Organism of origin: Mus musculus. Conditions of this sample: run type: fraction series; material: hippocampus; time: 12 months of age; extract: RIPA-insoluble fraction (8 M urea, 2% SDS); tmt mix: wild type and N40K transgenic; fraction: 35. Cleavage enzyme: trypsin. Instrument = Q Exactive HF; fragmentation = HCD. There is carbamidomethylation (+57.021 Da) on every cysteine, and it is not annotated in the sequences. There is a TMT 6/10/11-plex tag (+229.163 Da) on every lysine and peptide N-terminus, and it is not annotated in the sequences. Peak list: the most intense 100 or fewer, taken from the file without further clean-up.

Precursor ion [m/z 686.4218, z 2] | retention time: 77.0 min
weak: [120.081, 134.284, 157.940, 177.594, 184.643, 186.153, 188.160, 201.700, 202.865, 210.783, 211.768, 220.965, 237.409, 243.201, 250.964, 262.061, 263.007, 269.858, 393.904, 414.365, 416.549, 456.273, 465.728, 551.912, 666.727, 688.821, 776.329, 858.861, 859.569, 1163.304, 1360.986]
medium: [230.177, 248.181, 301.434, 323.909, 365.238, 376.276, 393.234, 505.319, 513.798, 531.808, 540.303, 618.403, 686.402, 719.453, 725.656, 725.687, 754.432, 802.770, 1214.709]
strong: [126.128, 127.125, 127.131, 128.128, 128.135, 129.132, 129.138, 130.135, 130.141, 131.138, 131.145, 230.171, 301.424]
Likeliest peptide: YFLTIEK, 0.99
Molecular formula: C61[13C]8H108N10[15N]2O16
Precursor error: +5.5 ppm
Share of listed intensity explained: 73%
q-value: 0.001
Order not fixed by the main ion series: none
Ions assigned: [(129.138, "reporter"), (230.171, "whole tag"), (131.145, "reporter"), (130.135, "reporter"), (130.141, "reporter"), (131.138, "reporter"), (129.132, "reporter"), (126.128, "reporter"), (127.125, "reporter"), (127.131, "reporter"), (128.128, "reporter"), (128.135, "reporter"), (376.276, "y1"), (393.234, "b1"), (540.303, "b2"), (505.319, "y2"), (719.453, "y4"), (754.432, "b4"), (618.403, "y3"), (365.238, "a1"), (120.081, "immonium F")]